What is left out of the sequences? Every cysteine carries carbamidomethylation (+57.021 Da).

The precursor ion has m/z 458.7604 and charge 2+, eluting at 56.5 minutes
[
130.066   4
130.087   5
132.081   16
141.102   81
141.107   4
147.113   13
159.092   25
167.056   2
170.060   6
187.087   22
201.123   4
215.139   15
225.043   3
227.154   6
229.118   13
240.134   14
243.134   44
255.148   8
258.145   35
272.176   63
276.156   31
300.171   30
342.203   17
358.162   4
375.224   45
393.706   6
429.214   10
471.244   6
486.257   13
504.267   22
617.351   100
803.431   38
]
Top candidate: LWLEVEK (confidence 99%)
Calculated monoisotopic mass: 915.5066 Da; Error: -0.4 ppm; Bond coverage: 6 of 6; Protein: Myomesin-3 (Myom3, A2ABU4); Organism: Mus musculus; Measured neutral mass: 915.506 Da; Order not fixed by the main ion series: none
Interpreted peaks: 130.087 y1-NH3, 147.113 y1, 159.092 Imm-W, 201.123 int(EV-CO), 215.139 int(LE-CO), 229.118 int(EV), 243.134 int(LE), 258.145 y2-H2O, 272.176 a2, 276.156 y2, 300.171 b2, 342.203 int(LEV), 358.162 int(EVE), 375.224 y3, 393.706 y6-NH3++, 429.214 int(WLE), 471.244 int(LEVE), 486.257 y4-H2O, 504.267 y4, 617.351 y5, 803.431 y6

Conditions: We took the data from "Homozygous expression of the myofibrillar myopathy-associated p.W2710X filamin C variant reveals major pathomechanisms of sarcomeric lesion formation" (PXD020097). The sample originates from Mus musculus. Laser microdissection of type I and II soleus fiber sarcoplasm; formic acid lysis, reduction/alkylation, tryptic digestion; ~200 ng peptides on UltiMate 3000 nano LC coupled to Q Exactive, label-free DDA; Mascot search, spectral counting. Recorded for this sample: material: soleus muscle fiber sarcoplasm, laser-microdissected; extract: tryptic digest. Digestion was done with trypsin. MS instrument: Q Exactive.